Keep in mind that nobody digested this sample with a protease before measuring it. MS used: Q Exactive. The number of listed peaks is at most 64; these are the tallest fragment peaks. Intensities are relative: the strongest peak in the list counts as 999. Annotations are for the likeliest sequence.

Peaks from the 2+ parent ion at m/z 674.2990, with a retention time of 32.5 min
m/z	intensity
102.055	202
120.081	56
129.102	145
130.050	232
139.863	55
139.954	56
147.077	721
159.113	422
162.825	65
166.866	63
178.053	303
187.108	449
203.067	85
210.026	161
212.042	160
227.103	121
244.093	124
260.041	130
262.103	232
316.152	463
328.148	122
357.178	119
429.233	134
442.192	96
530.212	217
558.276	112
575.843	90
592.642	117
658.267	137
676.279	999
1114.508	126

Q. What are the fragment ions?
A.
| m/z | ion |
|---|---|
| 147.077 | y1 |
| 262.103 | y2 |
| 676.279 | y6 |
| 187.108 | b2 |
| 316.152 | b3 |
| 429.233 | b4 |
| 558.276 | b5 |
| 130.050 | y1-NH3 |
| 244.093 | y2-H2O |
| 658.267 | y6-H2O |
| 159.113 | a2 |
| 203.067 | int. SD |
| 227.103 | int. PE |
| 328.148 | int. PET |
| 357.178 | int. IEN |
| 442.192 | int. NPET |
| 530.212 | int. PETSD |
| 102.055 | imm(E) |

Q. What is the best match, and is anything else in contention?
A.
* SVEIENPETSDQ 99%

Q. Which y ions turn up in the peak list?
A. y1, y2 and y6.

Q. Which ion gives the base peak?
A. The ion observed at m/z 676.279 is y6. It represents the last 6 residues (PETSDQ), charge 1+.

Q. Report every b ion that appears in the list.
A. b2, b3, b4 and b5.

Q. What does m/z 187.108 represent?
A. The peak at m/z 187.108 is assigned to b2, which represents the first 2 residues (SV), charge 1+.